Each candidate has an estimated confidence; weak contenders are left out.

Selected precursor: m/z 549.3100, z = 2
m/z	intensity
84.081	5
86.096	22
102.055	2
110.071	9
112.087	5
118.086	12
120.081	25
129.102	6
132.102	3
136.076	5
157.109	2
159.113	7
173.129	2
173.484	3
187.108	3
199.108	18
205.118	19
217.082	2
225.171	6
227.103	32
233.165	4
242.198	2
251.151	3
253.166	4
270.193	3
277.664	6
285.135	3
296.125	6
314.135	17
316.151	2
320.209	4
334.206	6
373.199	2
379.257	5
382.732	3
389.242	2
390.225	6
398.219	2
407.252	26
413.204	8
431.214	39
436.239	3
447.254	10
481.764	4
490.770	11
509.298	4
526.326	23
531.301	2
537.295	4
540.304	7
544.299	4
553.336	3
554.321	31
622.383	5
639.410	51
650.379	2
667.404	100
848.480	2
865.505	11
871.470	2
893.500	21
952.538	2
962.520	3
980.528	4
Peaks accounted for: 86.096 is immonium L/I, 102.055 is immonium E, 110.071 is immonium H, 112.087 is immonium R-NH3, 118.086 is y1, 120.081 is immonium F, 187.108 is y2-H2O, 199.108 is internal PE-CO, 205.118 is y2, 217.082 is internal ES, 227.103 is internal PE, 242.198 is a2, 251.151 is internal LH, 253.166 is b2-NH3, 270.193 is b2, 277.664 is b4++, 285.135 is internal HF, 296.125 is internal PES-H2O, 314.135 is internal PES, 316.151 is y3-H2O, 334.206 is b5++, 379.257 is a3, 382.732 is b6++, 389.242 is b3-H2O, 390.225 is b3-NH3, 398.219 is internal LHF, 407.252 is b3, 413.204 is y4-H2O, 431.214 is y4, 447.254 is b7++, 481.764 is b8-H2O++, 490.770 is b8++, 526.326 is a4, 537.295 is b4-NH3, 540.304 is precursor-H2O++, 544.299 is y5, 554.321 is b4, 639.410 is a5, 650.379 is b5-NH3, 667.404 is b5, 865.505 is a7, 893.500 is b7, 952.538 is a8, 962.520 is b8-H2O, 980.528 is b8
Peptide call: RLHFLPESV 99%
Mods: none | Molecular formula: C51H80N14O13 | Precursor error: +2.3 ppm | Bonds covered: 7 of 8

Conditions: Sample organism: Homo sapiens. Experimental condition: run type: fraction series; strain: SK-N-MC expressing HLA-A*02:01; material: cells; health: Ewing sarcoma; treatment: interferon gamma; dose: 100 IU/mL; time: 24 h; extract: HLA class I peptides (bb7.2 immunoprecipitation); fraction: 4. No digest: the peptides were measured without adding a protease. The fragmentation method was HCD, and the measurements were made on Orbitrap Fusion.